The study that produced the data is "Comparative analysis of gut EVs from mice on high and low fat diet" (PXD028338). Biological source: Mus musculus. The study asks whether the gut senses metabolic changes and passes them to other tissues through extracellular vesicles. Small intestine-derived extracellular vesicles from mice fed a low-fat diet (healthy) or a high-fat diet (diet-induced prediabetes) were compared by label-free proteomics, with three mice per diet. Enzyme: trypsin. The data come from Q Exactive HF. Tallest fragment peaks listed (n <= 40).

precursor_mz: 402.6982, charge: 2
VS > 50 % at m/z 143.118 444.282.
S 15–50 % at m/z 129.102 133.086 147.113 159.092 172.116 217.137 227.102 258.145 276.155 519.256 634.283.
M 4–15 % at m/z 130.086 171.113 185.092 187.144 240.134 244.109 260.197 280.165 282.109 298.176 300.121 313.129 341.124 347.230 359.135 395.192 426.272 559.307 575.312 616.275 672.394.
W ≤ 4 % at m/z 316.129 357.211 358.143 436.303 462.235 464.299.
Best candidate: GLDGWEK (prob. 0.99)
Formula: C36H53N9O12
Monoisotopic mass: 803.3814 Da
Intensity explained: 52%
Backbone bonds with an ion: 5 of 6
Protein match: Adenylosuccinate synthetase isozyme 2 (Adss2, P46664)
Residues: 119-125
Protein's organism: Mus musculus
Observed mass: 803.382 Da
Order not fixed by the main ion series: G1-L2
Peak assignments:
129.102: y1-H2O
130.086: y1-NH3
143.118: a2
147.113: y1
159.092: imm(W)
171.113: b2
244.109: internal GW
258.145: a3
276.155: y2
316.129: internal WE
359.135: internal DGW
462.235: y3
519.256: y4
616.275: y5-H2O
634.283: y5